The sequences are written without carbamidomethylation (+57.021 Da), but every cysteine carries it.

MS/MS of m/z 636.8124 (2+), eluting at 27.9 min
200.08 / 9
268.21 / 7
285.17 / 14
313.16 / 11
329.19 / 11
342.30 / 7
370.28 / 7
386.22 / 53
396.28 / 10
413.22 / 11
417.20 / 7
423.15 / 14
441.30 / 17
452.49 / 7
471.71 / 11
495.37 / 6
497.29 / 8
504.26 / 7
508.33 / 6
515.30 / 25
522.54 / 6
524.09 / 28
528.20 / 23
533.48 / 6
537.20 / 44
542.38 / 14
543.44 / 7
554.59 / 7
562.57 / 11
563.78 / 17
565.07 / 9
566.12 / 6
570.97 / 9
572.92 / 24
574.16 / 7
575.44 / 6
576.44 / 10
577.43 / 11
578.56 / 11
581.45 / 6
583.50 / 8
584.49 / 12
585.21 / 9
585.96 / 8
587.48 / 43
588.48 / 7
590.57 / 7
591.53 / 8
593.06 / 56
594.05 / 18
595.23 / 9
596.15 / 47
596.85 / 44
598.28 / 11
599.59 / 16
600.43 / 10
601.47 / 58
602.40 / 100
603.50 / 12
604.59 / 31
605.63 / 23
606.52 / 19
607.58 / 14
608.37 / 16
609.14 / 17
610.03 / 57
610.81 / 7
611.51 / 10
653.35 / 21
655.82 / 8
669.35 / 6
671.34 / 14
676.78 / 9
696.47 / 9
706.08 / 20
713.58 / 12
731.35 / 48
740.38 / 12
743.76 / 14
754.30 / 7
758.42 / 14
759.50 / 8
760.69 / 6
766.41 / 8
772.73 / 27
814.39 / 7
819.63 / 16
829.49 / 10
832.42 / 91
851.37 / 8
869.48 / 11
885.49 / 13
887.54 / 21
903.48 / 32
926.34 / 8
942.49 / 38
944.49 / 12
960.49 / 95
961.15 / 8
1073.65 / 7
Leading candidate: GAALGATESEGPGR
Certainty: 99%
Modifications: none; Molecular formula: C51H85N17O21; Calculated mass: 1271.6106 Da; Precursor mass error: -0.3 ppm; Explained intensity: 44%; Bond coverage: 11 of 13; From protein: Potassium/sodium hyperpolarization-activated cyclic nucleotide-gated channel 4 (Hcn4, O70507); Protein positions: 69-82; Species: Mus musculus
Peak assignments: y6 = 602.40; y10 = 960.49; y8 = 832.42; y4 = 386.22; y7 = 731.35; y11^2 = 537.20; y9 = 903.48; y5 = 515.30; y12^2 = 572.92; b10 = 887.54; b8-H2O = 653.35; b6 = 441.30; y13^2 = 608.37; b8 = 671.34; b7 = 542.38; a4 = 285.17; b9 = 758.42; y9-H2O = 885.49; b9-H2O = 740.38; b11 = 944.49; y6 iso1 = 603.50; y3 = 329.19; a6 = 413.22; b4 = 313.16; b10-H2O = 869.48; b3 = 200.08; y5-H2O = 497.29; b9 iso1 = 759.50; y8-H2O = 814.39; b5 = 370.28; y11 = 1073.65; a5 = 342.30; b7 iso1 = 543.44

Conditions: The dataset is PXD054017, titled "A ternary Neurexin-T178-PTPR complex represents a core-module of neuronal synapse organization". The study covers Mus musculus and Rattus norvegicus. Sample details: material: brain membrane fraction; treatment: affinity purification with anti-TAFA1; method: Orbitrap Elite, CID top10. Protease for the digest: trypsin. How were the ions fragmented? By CID. Fragments were measured at unit resolution, so match them within 0.5 m/z.